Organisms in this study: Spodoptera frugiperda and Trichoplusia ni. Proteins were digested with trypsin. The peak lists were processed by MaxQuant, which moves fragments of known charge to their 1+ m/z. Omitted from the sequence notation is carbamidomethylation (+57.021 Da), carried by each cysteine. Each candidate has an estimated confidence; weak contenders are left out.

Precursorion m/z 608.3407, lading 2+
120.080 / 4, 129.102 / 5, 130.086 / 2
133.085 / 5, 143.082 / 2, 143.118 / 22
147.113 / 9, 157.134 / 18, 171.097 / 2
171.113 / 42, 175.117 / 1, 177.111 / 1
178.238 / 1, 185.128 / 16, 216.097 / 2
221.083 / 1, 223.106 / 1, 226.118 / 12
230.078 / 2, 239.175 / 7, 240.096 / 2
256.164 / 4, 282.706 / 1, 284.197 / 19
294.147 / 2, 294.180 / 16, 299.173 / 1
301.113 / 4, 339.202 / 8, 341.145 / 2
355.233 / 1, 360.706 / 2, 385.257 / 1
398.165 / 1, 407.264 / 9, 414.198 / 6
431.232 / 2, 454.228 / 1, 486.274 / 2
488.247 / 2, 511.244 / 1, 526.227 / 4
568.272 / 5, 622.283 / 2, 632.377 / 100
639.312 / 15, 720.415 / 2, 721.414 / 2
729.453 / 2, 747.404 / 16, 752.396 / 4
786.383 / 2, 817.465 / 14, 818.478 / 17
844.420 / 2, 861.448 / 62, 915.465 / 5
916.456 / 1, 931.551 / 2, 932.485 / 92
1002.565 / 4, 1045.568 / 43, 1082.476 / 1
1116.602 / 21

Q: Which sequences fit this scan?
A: VALANDPQIFK (very high, 99%)

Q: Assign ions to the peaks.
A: F immonium 120.080, y1-H2O 129.102, y1-NH3 130.086, a2 143.118, y1 147.113, internal AL-CO 157.134, b2 171.113, internal AL 185.128, internal PQ 226.118, internal ND 230.078, internal ALA 256.164, b3 284.197, y2 294.180, internal LAN 299.173, internal AND 301.113, internal PQI 339.202, internal DPQ 341.145, b4 355.233, internal ANDP 398.165, y3 407.264, internal LAND 414.198, y7^2 431.232, internal DPQI 454.228, internal PQIF 486.274, y5 632.377, y6 747.404, y7-NH3 844.420, y7 861.448, y8-NH3 915.465, y8 932.485, y9 1045.568, y10 1116.602

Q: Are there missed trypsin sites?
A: There are none.

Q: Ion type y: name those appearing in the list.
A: y1, y2, y3, y5, y6, y7, y8, y9 and y10.